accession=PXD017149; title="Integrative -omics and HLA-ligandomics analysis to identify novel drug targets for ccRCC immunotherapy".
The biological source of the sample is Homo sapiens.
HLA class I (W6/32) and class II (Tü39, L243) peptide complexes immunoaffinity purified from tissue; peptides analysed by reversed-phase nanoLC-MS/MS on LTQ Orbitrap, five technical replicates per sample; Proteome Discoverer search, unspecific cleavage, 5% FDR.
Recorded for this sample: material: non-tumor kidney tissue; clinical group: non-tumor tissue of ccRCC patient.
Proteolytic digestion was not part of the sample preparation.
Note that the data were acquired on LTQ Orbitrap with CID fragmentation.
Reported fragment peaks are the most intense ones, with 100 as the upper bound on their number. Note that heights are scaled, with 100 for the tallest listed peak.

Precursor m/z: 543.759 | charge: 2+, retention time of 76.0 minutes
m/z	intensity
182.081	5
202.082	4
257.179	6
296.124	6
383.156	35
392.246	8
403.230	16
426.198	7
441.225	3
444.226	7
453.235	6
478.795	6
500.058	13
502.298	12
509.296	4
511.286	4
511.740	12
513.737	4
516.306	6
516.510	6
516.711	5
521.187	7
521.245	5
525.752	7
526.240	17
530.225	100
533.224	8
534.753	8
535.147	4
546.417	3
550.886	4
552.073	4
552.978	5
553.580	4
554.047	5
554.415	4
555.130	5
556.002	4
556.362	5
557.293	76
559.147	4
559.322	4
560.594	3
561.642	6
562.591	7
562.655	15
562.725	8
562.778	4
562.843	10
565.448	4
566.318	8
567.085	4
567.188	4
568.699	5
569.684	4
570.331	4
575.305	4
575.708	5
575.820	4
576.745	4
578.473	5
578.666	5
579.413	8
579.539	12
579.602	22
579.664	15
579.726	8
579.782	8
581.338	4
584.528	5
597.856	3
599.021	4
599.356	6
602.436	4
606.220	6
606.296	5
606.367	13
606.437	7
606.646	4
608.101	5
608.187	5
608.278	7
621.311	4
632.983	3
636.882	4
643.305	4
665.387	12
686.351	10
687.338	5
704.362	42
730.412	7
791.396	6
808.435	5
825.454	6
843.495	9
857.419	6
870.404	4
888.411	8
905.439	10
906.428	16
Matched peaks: y1 = 182.08, y2 = 296.12, y3 = 383.16, b4-H2O = 426.20, y4 = 530.23, parent-H2O++ = 534.75, b5 = 557.29, y5 = 643.31, b6-H2O = 686.35, b6-NH3 = 687.34, b6 = 704.36, b7 = 791.40, b8-NH3 = 888.41, b8 = 905.44
Candidate: EISNIFSNY (99%)
PTMs: none
Monoisotopic mass: 1085.5029 Da
Explained intensity: 37%